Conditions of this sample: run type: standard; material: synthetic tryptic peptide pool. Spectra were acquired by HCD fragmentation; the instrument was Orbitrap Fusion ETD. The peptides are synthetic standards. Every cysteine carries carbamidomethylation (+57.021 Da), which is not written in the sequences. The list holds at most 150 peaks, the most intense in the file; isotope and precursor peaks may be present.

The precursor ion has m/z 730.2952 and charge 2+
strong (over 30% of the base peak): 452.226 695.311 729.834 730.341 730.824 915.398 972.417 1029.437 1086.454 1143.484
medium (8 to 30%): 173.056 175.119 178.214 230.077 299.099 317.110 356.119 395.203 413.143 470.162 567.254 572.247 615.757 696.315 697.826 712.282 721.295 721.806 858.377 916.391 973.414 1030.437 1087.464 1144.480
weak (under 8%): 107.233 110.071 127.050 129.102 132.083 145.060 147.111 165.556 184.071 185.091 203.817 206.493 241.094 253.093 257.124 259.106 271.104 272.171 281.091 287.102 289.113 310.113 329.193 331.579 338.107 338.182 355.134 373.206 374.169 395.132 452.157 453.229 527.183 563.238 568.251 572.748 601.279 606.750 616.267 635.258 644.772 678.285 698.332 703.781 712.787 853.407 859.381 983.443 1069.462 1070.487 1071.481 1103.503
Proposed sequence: DGGSGGGGGYQDGGYR (99%)
PTMs: none
Elemental formula: C58H82N20O25
Error: -0.1 ppm
Explained intensity: 62%
Cleavages seen: 14 of 15
Specificity: one end was not made by the enzyme
Interpreted peaks:
m/z 175.12: y1+
m/z 338.18: y2+
m/z 395.20: y3+
m/z 452.23: y4+
m/z 567.25: y5+
m/z 695.31: y6+
m/z 858.38: y7+
m/z 915.40: y8+
m/z 972.42: y9+
m/z 1029.44: y10+
m/z 1086.45: y11+
m/z 1143.48: y12+
m/z 572.25: y12++
m/z 615.76: y13++
m/z 173.06: b2+
m/z 230.08: b3+
m/z 317.11: b4+
m/z 678.29: y6-NH3+
m/z 563.24: y12-H2O++
m/z 606.75: y13-H2O++
m/z 299.10: b4-H2O+
m/z 356.12: b5-H2O+
m/z 413.14: b6-H2O+
m/z 470.16: b7-H2O+
m/z 527.18: b8-H2O+
m/z 145.06: a2+
m/z 289.11: a4+
m/z 721.30: precursor-H2O++
m/z 259.11: int GGSG
m/z 453.23: y4+ isotope
m/z 568.25: y5+ isotope
m/z 572.75: y12++ isotope
m/z 616.27: y13++ isotope
m/z 696.32: y6+ isotope
m/z 721.81: precursor-H2O++ isotope
m/z 859.38: y7+ isotope
m/z 916.39: y8+ isotope
m/z 973.41: y9+ isotope
m/z 1030.44: y10+ isotope
m/z 1087.46: y11+ isotope
m/z 1144.48: y12+ isotope